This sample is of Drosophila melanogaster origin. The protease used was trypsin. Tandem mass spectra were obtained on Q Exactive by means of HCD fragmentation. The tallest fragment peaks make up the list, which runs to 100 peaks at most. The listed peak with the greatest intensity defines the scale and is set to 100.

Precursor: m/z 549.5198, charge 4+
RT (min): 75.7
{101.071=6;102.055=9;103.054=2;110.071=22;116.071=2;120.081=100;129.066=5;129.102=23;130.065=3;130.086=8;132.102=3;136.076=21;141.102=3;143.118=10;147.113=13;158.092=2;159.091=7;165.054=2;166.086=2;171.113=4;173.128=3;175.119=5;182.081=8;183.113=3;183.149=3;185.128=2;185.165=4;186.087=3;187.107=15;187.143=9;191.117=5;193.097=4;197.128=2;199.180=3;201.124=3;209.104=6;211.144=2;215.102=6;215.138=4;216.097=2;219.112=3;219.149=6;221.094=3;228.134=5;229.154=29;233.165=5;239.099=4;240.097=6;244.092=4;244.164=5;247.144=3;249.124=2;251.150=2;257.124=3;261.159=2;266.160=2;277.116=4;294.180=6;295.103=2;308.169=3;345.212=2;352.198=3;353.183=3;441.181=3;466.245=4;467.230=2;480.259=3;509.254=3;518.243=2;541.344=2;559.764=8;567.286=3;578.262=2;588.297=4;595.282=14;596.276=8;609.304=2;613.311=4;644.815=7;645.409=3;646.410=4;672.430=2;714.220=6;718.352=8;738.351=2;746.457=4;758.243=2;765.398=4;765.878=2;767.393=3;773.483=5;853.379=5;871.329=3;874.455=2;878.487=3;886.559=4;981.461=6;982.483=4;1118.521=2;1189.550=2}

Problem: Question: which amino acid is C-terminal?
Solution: Lysine (K).

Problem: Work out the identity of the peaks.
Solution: 147.11 is y1, 294.18 is y2, 480.26 is y3, 609.30 is y4, 738.35 is y5, 853.38 is y6, 981.46 is y7, 1118.52 is y8, 559.76 is y8^2, 1189.55 is y9, 595.28 is y9^2, 644.82 is y10^2, 718.35 is y11^2, 257.12 is b2, 129.10 is y1-H2O, 130.09 is y1-NH3, 240.10 is b2-NH3, 352.20 is b3-H2O, 353.18 is b3-NH3, 466.25 is b4-H2O, 467.23 is b4-NH3, 596.28 is b5-NH3, 101.07 is a1, 143.12 is VA-CO internal, 171.11 is VA internal, 209.10 is AH internal, 216.10 is NE-CO internal, 219.15 is FV-CO internal, 228.13 is LN internal, 244.09 is NE internal, 247.14 is FV internal, 249.12 is EF-CO internal, 266.16 is HK internal, 277.12 is EF internal, 308.17 is VAH internal, 102.06 is Imm-E, 110.07 is Imm-H, 120.08 is Imm-F, 159.09 is Imm-W

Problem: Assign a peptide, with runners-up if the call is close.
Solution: QQLNEFFVAHKDEEWFK 0.99

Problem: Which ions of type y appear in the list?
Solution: y1, y2, y3, y4, y5, y6, y7, y8, y9, y10 and y11.

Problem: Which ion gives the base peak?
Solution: The peak at m/z 120.081 is Imm-F: the immonium ion of phenylalanine.

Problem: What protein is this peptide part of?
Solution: Serrate RNA effector molecule homolog (Ars2, Q9V9K7), residues 188 to 204.

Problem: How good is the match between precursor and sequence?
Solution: From the calculated m/z, 549.5194, an error of +0.8 ppm follows.